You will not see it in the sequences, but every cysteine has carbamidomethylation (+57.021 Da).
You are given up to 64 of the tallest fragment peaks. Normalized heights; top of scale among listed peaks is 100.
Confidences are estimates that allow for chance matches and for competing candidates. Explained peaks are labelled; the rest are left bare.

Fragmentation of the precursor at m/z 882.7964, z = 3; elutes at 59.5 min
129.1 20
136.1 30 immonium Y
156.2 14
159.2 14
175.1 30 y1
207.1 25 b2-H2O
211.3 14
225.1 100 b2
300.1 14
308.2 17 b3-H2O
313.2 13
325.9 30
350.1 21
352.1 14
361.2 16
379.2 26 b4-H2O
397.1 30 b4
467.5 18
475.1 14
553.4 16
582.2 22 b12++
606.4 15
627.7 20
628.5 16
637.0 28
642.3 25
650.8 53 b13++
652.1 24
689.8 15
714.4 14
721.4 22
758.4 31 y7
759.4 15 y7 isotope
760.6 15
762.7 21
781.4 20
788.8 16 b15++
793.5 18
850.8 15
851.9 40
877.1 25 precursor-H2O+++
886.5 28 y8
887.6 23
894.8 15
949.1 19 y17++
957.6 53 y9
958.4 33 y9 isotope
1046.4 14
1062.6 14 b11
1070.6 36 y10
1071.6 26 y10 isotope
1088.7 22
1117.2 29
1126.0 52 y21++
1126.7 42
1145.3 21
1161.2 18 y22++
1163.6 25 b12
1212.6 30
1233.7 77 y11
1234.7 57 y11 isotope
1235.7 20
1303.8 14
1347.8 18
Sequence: HSTAPQGAALQTHIYLAQGGLENLR
Confidence in the match: confident
Formula: C115H184N36O36
Precursor error: -0.0 ppm
Cleavages seen: 13 of 24
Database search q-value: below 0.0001
Measured neutral mass: 2645.367 Da

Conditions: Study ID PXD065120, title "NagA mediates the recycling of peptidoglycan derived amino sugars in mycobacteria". The sample analysed here came from Mycolicibacterium smegmatis. Recorded for this sample: material: whole cells; medium: Middlebrook 7H9; time: mid-exponential phase (OD600 0.8); genotype: nagA deletion mutant. The peptides come from proteins digested with trypsin. Recorded on Orbitrap Fusion. The fragment scans are low resolution (about ±0.5 m/z).